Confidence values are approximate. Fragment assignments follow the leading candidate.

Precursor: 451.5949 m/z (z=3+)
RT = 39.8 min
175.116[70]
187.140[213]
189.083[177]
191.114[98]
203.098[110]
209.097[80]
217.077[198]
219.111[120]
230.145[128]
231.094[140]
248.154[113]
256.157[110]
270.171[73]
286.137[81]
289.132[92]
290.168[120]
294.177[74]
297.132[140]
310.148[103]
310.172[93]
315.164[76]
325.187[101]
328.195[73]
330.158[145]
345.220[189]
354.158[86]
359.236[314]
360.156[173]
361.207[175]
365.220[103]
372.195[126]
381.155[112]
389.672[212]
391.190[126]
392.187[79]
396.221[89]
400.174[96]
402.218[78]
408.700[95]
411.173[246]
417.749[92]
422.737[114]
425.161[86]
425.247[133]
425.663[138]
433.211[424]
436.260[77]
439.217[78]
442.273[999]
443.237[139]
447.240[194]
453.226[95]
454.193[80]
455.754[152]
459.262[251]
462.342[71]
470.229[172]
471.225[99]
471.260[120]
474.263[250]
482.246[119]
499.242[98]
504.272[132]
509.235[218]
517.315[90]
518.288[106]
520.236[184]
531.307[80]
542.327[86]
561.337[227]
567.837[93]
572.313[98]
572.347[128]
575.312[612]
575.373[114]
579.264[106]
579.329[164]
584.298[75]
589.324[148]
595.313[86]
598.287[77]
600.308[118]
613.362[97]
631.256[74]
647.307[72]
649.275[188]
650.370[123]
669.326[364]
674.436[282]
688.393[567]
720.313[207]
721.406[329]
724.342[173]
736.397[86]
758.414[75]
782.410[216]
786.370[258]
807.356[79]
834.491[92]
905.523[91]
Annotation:
m/z 175.116: y1 +R
m/z 345.220: y3 +LG
m/z 442.273: y4 +P
m/z 579.329: y5 +H
m/z 290.168: y5²⁺
m/z 650.370: y6 +A
m/z 721.406: y7 +A
m/z 361.207: y7²⁺
m/z 834.491: y8 +I
m/z 417.749: y8²⁺
m/z 905.523: y9 +A
m/z 517.315: y10²⁺ +K
m/z 567.837: y11²⁺ +T
m/z 219.111: b2 +FA
m/z 328.195: y3-NH3
m/z 425.247: y4-NH3
m/z 191.114: a2
Candidate sequences: {"FATKAIAAHPLGR": 0.99}
Modifications: none
Molecular formula: C62H101N19O15
Calculated mass: 1351.7725 Da
Precursor error: -7.1 ppm
Share of listed intensity explained: 20%
Neutral mass: 1351.763 Da
Residues whose order the peaks leave open: F1-A2, L11-G12

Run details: In terms of species, the sample is from Pseudomonas phage LUZ19. Proteomic characterisation of purified virions of the lytic Pseudomonas aeruginosa phage LUZ19, done alongside cryo-electron microscopy of the virion structure and cryo-electron tomography of its attachment to host cells. A single sample was analysed to identify the virion proteins. The sample was digested using trypsin. Instrument for these spectra: impact II.